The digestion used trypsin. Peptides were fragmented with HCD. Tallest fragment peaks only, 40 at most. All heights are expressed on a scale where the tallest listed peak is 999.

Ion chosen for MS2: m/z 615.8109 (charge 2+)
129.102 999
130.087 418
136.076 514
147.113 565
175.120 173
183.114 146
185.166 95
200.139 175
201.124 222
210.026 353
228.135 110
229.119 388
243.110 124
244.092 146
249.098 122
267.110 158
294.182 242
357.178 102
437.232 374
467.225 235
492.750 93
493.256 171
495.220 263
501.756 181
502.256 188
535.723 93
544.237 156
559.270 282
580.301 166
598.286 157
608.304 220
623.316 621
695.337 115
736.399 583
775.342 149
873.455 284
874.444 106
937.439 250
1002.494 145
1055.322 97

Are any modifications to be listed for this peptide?
No, none to report.

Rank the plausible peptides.
LDEHLSNQFK
How sure: almost certain, 99%

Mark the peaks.
y1-H2O (129.102) | y1-NH3 (130.087) | y1 (147.113) | a2 (201.124) | b2 (229.119) | int NQ (243.110) | int EH-H2O (249.098) | int EH (267.110) | y2 (294.182) | y7++ (437.232) | a4 (467.225) | y8-H2O++ (492.750) | b4 (495.220) | y8++ (501.756) | y8++ M+1 (502.256) | y9++ (559.270) | b5 (608.304) | y5 (623.316) | b6 (695.337) | y6 (736.399) | y7 (873.455) | b8 (937.439) | y8 (1002.494)

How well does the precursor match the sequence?
Against the calculated m/z of 615.8093, the error is +2.6 ppm.

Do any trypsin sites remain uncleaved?
No missed sites.